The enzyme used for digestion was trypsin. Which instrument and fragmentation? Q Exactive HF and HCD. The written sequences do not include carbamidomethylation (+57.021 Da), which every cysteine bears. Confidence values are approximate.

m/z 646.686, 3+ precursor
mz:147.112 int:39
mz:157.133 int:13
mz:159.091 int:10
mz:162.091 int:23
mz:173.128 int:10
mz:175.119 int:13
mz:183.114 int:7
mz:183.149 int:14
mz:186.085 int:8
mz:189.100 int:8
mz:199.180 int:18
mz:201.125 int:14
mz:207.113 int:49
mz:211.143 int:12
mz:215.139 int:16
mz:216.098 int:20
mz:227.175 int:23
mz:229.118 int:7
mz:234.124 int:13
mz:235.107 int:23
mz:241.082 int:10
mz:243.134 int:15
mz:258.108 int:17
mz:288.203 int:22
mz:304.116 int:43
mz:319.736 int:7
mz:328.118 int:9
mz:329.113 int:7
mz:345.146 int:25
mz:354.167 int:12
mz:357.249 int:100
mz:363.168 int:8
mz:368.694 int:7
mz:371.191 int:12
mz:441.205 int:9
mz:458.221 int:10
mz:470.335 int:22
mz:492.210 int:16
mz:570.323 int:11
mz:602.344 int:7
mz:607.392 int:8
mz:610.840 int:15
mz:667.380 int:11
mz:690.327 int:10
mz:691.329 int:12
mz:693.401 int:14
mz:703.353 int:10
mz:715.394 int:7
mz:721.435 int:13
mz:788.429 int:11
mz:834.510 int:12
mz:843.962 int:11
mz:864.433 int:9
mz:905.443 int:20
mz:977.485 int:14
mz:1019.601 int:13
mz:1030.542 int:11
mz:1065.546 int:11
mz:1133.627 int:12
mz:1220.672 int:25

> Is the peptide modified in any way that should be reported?
Nope.

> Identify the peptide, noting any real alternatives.
FSQELLSNGQLNHLPLK (0.99)

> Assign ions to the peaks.
147.11: y1, 207.11: a2, 235.11: b2, 357.25: y3, 363.17: b3, 371.19: int(QEL), 458.22: int(SQEL), 470.34: y4, 492.21: b4, 607.39: y5, 610.84: y11^2, 667.38: y12^2, 721.44: y6, 834.51: y7, 843.96: y15-NH3^2, 1019.60: y9, 1133.63: y10, 1220.67: y11

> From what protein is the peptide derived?
Nucleolar transcription factor 1 (UBTF, F1MCZ7), residues 571 to 587.

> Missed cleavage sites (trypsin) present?
Zero.

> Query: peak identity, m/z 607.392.
At m/z 607.392: y5, corresponding to the last 5 residues (HLPLK), charge 1+.